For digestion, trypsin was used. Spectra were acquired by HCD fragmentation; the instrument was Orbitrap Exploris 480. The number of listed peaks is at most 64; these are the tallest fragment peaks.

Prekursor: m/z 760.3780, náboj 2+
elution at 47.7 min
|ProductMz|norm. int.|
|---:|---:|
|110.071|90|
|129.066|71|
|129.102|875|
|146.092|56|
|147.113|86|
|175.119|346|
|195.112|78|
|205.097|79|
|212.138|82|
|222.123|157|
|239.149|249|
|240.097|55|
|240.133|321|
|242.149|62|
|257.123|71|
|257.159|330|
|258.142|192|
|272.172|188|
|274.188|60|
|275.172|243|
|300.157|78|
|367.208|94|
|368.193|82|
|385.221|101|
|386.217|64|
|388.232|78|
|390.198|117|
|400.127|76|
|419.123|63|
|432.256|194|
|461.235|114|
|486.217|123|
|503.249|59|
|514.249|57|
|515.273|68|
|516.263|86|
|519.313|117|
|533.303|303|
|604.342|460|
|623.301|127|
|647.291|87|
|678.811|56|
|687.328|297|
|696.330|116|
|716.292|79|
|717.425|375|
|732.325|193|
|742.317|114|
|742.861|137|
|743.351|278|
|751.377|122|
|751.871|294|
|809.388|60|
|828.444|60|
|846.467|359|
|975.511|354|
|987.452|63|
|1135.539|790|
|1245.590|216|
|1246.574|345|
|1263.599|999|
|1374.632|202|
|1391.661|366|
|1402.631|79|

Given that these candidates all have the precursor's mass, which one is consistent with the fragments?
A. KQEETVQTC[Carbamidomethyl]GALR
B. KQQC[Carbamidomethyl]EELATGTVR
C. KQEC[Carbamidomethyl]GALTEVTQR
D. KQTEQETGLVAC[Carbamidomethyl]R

B
Matches among the b and y ions: 5 for A, 16 for B, 6 for C and 5 for D.

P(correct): 0.99
Ions assigned: 175.119 is y1; 274.188 is y2; 432.256 is y4; 533.303 is y5; 604.342 is y6; 717.425 is y7; 846.467 is y8; 975.511 is y9; 1135.539 is y10; 1263.599 is y11; 1391.661 is y12; 696.330 is y12(2+); 257.159 is b2; 385.221 is b3; 987.452 is b8; 1246.574 is b11; 1245.590 is y11-H2O; 623.301 is y11-H2O(2+); 1374.632 is y12-NH3; 687.328 is y12-H2O(2+); 239.149 is b2-H2O; 240.133 is b2-NH3; 367.208 is b3-H2O; 368.193 is b3-NH3; 751.377 is p-H2O(2+); 751.871 is p-NH3(2+); 257.123 is internal-QQ; 258.142 is internal-GTV; 419.123 is internal-C[Carbamidomethyl]EE